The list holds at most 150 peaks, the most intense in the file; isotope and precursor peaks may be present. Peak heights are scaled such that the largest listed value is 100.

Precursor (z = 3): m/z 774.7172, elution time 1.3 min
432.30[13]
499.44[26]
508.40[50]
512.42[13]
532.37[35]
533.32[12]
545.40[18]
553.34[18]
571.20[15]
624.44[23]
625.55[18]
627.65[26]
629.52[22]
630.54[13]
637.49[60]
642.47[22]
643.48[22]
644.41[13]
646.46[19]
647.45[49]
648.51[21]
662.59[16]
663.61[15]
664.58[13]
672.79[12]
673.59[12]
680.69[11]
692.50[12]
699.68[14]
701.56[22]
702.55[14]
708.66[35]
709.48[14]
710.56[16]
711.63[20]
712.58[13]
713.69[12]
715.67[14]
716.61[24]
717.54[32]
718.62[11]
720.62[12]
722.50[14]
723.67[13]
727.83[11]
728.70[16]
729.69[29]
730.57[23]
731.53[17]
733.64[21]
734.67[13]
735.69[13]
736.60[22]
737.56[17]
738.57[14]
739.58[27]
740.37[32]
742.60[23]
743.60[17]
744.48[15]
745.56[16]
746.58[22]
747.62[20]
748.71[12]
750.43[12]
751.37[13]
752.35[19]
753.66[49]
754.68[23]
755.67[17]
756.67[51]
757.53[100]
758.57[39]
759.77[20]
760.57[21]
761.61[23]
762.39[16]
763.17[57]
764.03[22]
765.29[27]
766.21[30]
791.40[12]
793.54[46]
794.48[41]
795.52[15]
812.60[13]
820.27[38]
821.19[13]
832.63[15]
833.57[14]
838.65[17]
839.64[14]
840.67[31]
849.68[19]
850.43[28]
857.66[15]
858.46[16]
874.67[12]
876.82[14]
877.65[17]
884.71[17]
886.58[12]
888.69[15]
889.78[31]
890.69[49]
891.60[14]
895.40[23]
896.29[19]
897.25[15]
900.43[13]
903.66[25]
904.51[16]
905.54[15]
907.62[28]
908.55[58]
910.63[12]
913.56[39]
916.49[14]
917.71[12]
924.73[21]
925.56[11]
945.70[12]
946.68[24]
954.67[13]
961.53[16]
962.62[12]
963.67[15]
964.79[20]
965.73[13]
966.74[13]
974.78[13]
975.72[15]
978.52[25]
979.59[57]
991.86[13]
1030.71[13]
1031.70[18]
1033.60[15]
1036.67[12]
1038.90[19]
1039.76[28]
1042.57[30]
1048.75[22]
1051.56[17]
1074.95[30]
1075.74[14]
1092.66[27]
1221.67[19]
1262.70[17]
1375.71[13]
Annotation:
- y5, 532.37
- y6, 647.45
- y8, 907.62
- y9, 978.52
- y16++, 849.68
- y18++, 963.67
- y20++, 1048.75
- b5, 512.42
- b9, 884.71
- b14++, 708.66
- b16++, 838.65
- b18++, 924.73
- b21++, 1074.95
- y5 isotope, 533.32
- y6 isotope, 648.51
Candidate: IIGIDLGTTNSC[Carbamidomethyl]VAIM[Oxidation]DGTQAR
How sure: firm, 99%
Other contenders: none close
Modifications: carbamidomethylation on C12 and oxidation on M16; Molecular formula: C95H164N28O35S2; Monoisotopic mass: 2321.1355 Da; Mass error: -2.5 ppm; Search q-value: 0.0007; Measured neutral mass: 2321.130 Da; Order not fixed by the main ion series: G3-I4, G7-T9, N10-V13, I15-M16, T19-A21

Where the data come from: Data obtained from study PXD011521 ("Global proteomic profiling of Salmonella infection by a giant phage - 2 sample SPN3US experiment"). Digest: trypsin. Run on LTQ Orbitrap Velos. The fragment scans are low resolution (about ±0.5 m/z).